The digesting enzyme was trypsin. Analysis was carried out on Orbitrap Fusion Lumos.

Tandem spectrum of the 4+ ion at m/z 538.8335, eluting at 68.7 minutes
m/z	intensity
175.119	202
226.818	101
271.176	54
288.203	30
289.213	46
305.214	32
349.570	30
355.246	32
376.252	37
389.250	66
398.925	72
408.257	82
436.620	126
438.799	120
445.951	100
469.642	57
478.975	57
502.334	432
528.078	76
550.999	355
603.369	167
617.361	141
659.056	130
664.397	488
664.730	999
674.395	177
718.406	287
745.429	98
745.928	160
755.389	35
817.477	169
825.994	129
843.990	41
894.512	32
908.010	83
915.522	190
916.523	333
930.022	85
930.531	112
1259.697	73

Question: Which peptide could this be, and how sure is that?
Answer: [+304.2071]-RK[+304.2071]PTMLVTDLTLR
Reliability: 99%
Alternative assignments: nothing close

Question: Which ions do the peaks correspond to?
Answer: 175.12 is y1 | 271.18 is y2-NH3 | 288.20 is y2 | 305.21 is whole tag | 389.25 is y3 | 408.26 is b5^3+ | 438.80 is b2-NH3^2+ | 445.95 is b6^3+ | 478.98 is b7^3+ | 502.33 is y4 | 551.00 is b9^3+ | 603.37 is b5-NH3^2+ | 617.36 is y5 | 718.41 is y6 | 817.48 is y7 | 825.99 is b9^2+ | 1259.70 is y11

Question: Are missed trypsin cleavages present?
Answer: 1 in total, after R1.

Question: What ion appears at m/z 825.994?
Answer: The ion b9^2+ accounts for m/z 825.994: the first 9 residues (RKPTMLVTD), charge 2+.

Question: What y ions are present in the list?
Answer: y1, y2, y3, y4, y5, y6, y7 and y11.